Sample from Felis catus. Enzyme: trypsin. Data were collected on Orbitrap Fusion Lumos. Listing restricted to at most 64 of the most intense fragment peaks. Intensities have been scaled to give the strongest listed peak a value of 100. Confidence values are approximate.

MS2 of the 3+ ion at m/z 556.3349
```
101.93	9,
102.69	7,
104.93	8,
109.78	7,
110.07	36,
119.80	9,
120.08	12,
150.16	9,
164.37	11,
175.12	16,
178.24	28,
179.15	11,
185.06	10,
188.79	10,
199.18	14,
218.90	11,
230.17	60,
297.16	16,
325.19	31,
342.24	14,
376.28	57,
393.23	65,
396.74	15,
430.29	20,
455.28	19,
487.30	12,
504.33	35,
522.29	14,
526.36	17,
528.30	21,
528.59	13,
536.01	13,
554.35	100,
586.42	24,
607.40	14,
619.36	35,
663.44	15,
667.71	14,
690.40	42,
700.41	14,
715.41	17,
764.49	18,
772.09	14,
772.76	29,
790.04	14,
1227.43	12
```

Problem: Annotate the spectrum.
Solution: y1 +K[+229.1629] (376.28) | y2 +Q (504.33) | y3 +D (619.36) | y4 +A (690.40) | b3 +[+229.1629]-GPA (455.28) | b4 +V (554.35) | b6 +PL (764.49) | y2-17 (487.30) | a4 (526.36) | internal PLN (325.19) | intact tag (230.17)

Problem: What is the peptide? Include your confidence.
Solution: [+229.1629]-GPAVPLNVADQK[+229.1629], almost certain

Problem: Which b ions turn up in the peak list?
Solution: b3, b4 and b6.